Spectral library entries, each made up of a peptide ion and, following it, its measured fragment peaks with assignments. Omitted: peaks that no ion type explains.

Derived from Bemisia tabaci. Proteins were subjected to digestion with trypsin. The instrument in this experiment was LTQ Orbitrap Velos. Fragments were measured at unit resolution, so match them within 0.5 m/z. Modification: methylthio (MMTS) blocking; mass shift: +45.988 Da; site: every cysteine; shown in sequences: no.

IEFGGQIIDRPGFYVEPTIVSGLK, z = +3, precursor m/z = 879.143
716.1	9	b13++
745.3	10	b7+
754.0	17	y14++
788.5	6	b14-H2O++
797.5	17	b14++
798.6	56	y22+++
814.4	36	y8+
815.5	13	y8+ isotope
832.0	26	y15++
847.0	18	b15++
858.4	8	b8+
889.6	29	y16++
911.5	15	b16++
943.4	24	y9+
944.5	9	y9+ isotope
946.2	100	y17++
973.3	6	b9+
1002.7	53	y18++
1042.5	15	y10+
1043.5	8	y10+ isotope
1066.8	13	y19++ or b19++
1095.2	27	y20++
1123.7	45	y21++
1197.3	95	y22++
1205.6	12	y11+
1261.8	10	y23++
P(correct): 0.99

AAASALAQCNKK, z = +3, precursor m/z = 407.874
143.1	3	b2+
504.8	9	y9++
531.3	4	y10-H2O++
540.3	100	y10++
575.8	11	y11++
P(correct): 0.99

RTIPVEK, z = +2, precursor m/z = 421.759
129.1	9	a1+ or y1-H2O+
147.1	12	y1+
240.3	11	b2-H2O+
258.2	24	b2+
276.3	11	y2+
371.5	29	b3+
372.6	4	b3+ isotope
413.2	64	p-H2O++
472.4	16	y4+
473.3	3	y4+ isotope
539.4	18	a5+
567.3	78	b5+
568.3	17	b5+ isotope
679.4	4	b6-NH3+
686.4	4	y6+
696.4	100	b6+
697.4	24	b6+ isotope
P(correct): 0.99

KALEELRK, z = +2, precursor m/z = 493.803
430.0	84	y7++
485.1	100	p-H2O++
545.3	13	y4+
546.3	4	y4+ isotope
571.2	9	b5+
674.4	14	y5+
675.3	5	y5+ isotope
787.4	26	y6+
788.4	9	y6+ isotope
858.4	44	y7+
859.4	14	y7+ isotope
P(correct): 0.99